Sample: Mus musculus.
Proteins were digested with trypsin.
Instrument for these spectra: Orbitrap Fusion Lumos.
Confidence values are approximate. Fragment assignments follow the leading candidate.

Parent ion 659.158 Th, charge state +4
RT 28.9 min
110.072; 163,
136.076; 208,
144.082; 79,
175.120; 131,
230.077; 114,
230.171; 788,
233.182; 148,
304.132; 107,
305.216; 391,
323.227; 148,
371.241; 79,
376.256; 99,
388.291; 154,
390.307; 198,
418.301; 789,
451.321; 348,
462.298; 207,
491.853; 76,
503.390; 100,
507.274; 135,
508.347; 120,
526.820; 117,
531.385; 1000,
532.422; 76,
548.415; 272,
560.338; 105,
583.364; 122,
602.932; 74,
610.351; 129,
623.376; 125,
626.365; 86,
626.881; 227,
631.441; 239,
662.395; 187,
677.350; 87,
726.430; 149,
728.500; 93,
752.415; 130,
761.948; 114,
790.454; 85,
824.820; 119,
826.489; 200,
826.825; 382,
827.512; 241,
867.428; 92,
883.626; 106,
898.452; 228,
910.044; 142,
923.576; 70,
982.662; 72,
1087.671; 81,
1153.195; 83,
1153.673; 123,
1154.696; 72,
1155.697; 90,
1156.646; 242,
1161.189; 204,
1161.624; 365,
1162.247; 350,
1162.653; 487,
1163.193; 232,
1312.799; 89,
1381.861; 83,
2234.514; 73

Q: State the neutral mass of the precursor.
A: Using (m/z − 1.00728) × 4, the mass is 2632.603 Da.

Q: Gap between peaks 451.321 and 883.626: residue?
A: A gap of 432.305 fits lysine (K) with a TMTpro tag, residue mass 432.302.

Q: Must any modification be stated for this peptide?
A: Yes, it is modified: a TMTpro tag on the N-terminus, a TMTpro tag on K2, a TMTpro tag on K12 and a TMTpro tag on K13.

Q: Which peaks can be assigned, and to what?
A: 305.216: cleaved tag, 376.256: b(1), 451.321: y(1), 462.298: b(3)++, 491.853: y(3)++, 526.820: b(4)++, 583.364: b(5)++, 626.881: b(6)++, 662.395: b(7)++, 726.430: b(8)++, 761.948: b(9)++, 883.626: y(2), 923.576: b(3), 1381.861: y(7)

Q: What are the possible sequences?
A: [TMTpro]-AK[TMTpro]DELSAQAEVK[TMTpro]K[TMTpro] - 99%

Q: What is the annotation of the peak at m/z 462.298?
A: Peak at m/z 462.298, assigned b(3)++: the first 3 residues (AKD), charge 2+.

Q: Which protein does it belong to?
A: Spectrin beta chain (Sptbn2, Q68FG2), residues 1617 to 1629.

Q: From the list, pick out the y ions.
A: y1, y2, y3 and y7.